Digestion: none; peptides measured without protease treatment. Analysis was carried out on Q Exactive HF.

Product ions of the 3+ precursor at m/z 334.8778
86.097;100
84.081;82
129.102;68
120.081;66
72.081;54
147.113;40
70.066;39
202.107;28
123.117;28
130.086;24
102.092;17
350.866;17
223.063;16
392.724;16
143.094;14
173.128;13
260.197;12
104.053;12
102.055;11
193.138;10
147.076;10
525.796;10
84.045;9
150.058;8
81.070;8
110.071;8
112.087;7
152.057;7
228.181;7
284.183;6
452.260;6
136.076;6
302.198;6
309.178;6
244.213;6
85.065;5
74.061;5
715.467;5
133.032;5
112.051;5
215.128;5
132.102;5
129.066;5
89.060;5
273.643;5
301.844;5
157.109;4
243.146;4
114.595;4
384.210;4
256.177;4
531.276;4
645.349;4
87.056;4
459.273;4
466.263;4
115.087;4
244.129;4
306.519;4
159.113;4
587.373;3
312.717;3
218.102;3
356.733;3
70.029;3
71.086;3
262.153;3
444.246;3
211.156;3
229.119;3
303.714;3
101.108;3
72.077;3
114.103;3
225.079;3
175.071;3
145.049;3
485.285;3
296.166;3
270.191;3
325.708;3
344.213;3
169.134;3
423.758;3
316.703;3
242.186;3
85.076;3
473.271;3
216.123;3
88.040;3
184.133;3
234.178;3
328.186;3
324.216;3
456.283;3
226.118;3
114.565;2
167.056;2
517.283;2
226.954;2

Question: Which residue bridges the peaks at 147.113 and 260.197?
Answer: Spacing 113.084 -> leucine or isoleucine (L/I), residue mass 113.084.

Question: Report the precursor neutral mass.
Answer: Result 1001.612 Da; calc: (m/z − 1.00728) × 3.

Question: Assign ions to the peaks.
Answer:
* 147.11 = y1 +K
* 74.06 = y1++
* 260.20 = y2 +L
* 587.37 = y5 +DLV
* 715.47 = y6 +K
* 175.07 = b2 +SS
* 531.28 = b5 +IKD
* 129.10 = y1-H2O
* 130.09 = y1-NH3
* 242.19 = y2-H2O
* 147.08 = a2
* 328.19 = DLV internal
* 444.25 = SIKD internal
* 456.28 = KDLV internal
* 72.08 = imm V
* 84.08 = imm K-NH3
* 86.10 = imm L/I
* 88.04 = imm D
* 101.11 = imm K

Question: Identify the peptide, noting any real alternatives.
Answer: SSIKDLVLK
Chance of being right: 0.99